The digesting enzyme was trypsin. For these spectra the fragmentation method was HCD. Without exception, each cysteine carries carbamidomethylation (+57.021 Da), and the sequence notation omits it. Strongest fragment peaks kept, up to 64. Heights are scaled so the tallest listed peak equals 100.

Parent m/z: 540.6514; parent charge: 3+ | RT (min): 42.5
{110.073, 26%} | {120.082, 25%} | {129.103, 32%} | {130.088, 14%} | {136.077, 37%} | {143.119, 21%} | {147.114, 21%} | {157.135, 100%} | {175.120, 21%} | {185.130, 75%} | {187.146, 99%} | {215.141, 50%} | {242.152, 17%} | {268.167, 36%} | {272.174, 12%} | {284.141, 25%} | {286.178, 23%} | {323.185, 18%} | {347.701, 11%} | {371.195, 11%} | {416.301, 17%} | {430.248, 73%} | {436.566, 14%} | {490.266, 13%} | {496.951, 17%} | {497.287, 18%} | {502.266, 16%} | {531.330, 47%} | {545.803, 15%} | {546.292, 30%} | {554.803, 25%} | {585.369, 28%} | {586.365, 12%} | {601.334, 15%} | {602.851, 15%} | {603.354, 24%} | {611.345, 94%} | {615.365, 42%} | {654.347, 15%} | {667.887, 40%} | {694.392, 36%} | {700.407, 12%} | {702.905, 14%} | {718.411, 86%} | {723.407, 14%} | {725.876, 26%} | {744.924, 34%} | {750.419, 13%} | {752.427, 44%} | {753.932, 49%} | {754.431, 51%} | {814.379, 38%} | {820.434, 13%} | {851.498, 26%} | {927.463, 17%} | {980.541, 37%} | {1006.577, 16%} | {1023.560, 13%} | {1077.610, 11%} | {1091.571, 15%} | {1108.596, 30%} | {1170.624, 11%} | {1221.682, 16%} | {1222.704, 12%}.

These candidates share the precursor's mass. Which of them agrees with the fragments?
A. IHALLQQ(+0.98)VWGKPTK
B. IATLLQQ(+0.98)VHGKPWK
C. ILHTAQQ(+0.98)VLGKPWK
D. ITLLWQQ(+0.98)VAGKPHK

Which one? B, IATLLQQ(+0.98)VHGKPWK. For the b and y ions, the match counts are 3 for A, 15 for B, 4 for C and 4 for D.

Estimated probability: 0.98
Marked peaks: imm. H at 110.073, y1-H2O at 129.103, y1-NH3 at 130.088, y1 at 147.114, a2 at 157.135, b2 at 185.130, int(TL-CO) at 187.146, int(TL) at 215.141, int(LQ) at 242.152, b3-H2O at 268.167, int(PW) at 284.141, b3 at 286.178, int(HGK) at 323.185, int(LQQ(+0.98)) at 371.195, y3 at 430.248, y9-NH3++ at 546.292, y9++ at 554.803, y10++ at 611.345, y5 at 615.365, y11++ at 667.887, y12++ at 718.411, y13-H2O++ at 744.924, y6 at 752.427, y13++ at 753.932, y13++ isotope at 754.431, y7 at 851.498, y8 at 980.541, y9-NH3 at 1091.571, y9 at 1108.596, y10 at 1221.682